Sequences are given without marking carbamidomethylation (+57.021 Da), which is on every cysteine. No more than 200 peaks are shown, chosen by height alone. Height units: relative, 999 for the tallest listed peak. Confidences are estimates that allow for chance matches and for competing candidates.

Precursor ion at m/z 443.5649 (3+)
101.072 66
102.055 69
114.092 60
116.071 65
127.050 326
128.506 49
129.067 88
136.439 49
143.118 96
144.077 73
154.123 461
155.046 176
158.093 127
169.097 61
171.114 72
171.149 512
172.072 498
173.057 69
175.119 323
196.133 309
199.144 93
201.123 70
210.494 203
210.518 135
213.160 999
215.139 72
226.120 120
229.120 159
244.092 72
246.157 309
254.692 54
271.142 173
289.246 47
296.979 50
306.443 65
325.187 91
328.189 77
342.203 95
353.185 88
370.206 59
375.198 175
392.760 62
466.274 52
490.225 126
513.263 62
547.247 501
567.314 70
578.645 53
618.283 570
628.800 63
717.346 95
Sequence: GNVVELVAGDEAR, 0.99
Modified residues: none; Calculated mass: 1327.6732 Da; Share of listed intensity explained: 43%; From protein: DUF5666 domain-containing protein (H16_A0496, Q0KEC5); Measured neutral mass: 1327.673 Da
Ion assignments: 102.055 = Imm-E | 144.077 = a2 | 155.046 = b2-NH3 | 158.093 = y1-NH3 | 172.072 = b2 | 175.119 = y1 | 244.092 = AGD internal | 246.157 = y2 | 271.142 = b3 | 328.189 = VVE internal | 342.203 = VEL internal | 353.185 = b4-NH3 | 370.206 = b4 | 375.198 = y3 | 490.225 = y4 | 547.247 = y5 | 618.283 = y6 | 717.346 = y7

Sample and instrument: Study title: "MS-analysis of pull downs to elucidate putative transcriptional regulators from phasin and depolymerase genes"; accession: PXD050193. This sample is of Cupriavidus necator H16 origin. Sample details: strain: Re2058/pCB113 (derived from H16); material: promoter pull-down eluate from crude protein extract; medium: mineral salts medium with canola oil and urea; treatment: promoter DNA pull-down. Protease used: trypsin. MS used: Q Exactive HF. Fragment peaks have been charge-reduced to 1+ wherever their charge could be determined.